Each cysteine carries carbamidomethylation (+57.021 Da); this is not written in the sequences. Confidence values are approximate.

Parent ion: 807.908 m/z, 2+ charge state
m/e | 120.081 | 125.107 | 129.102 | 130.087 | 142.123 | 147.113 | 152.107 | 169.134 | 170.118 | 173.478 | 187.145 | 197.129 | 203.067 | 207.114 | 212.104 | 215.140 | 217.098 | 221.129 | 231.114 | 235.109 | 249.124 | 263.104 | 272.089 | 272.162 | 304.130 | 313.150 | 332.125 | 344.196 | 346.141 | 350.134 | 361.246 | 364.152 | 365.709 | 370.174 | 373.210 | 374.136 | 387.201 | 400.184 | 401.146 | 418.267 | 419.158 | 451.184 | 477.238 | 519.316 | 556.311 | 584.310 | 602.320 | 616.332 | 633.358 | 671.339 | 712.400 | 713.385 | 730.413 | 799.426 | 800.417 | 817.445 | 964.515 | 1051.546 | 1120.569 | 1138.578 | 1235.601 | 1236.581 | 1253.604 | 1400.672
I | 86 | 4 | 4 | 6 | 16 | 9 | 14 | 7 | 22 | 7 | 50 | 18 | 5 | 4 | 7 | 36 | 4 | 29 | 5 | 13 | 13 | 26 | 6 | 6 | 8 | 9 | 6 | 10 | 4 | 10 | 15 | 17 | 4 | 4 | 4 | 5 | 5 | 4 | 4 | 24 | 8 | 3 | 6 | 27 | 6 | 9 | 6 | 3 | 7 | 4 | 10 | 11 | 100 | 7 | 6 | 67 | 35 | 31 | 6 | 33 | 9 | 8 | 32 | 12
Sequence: LTFDSSFSPNTGK[hydroxyisobutyryl]K (0.90)
Modifications: hydroxyisobutyrylation on K13 | Chemical formula: C72H111N17O25 | Backbone bonds with an ion: 12 of 13 | From protein: Non-selective voltage-gated ion channel VDAC1 (Vdac1, Q60932) | Protein positions: 110-123
Fragment annotation:
- 730.41: y6
- 120.08: immonium F
- 817.45: y7
- 187.15: a2
- 215.14: b2
- 964.52: y8
- 1138.58: y10
- 1253.60: y11
- 1051.55: y9
- 221.13: int TF-CO
- 519.32: y4
- 263.10: int FD
- 418.27: y3
- 197.13: b2-H2O
- 364.15: int TFD
- 361.25: y2
- 249.12: int TF
- 235.11: int SF
- 1400.67: y12
- 713.39: y6-NH3
- 712.40: y6-H2O
- 344.20: b3-H2O
- 350.13: int FDS
- 584.31: int PNTGK[hydroxyisobutyryl]
- 313.15: int PNT
- 147.11: y1
- 1235.60: y11-H2O
- 1236.58: y11-NH3
- 633.36: y5
- 212.10: int PN
- 477.24: b4
- 130.09: y1-NH3
- 272.16: int GK[hydroxyisobutyryl]
- 800.42: y7-NH3
- 332.13: int FDS-H2O
- 1120.57: y10-H2O
- 203.07: int DS
- 231.11: int TF-H2O
- 346.14: int TFD-H2O
- 217.10: int SF-H2O
- 129.10: y1-H2O
- 207.11: int SF-CO
- 400.18: int SPNT
- 373.21: int TGK[hydroxyisobutyryl]
- 370.17: int PNTG
- 616.33: y5-NH3
- 451.18: int TFDS

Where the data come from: The sample material stems from Mus musculus. Protein digestion was performed with trypsin. The peptide ions were fragmented by HCD; the mass spectrometer was Q Exactive Plus.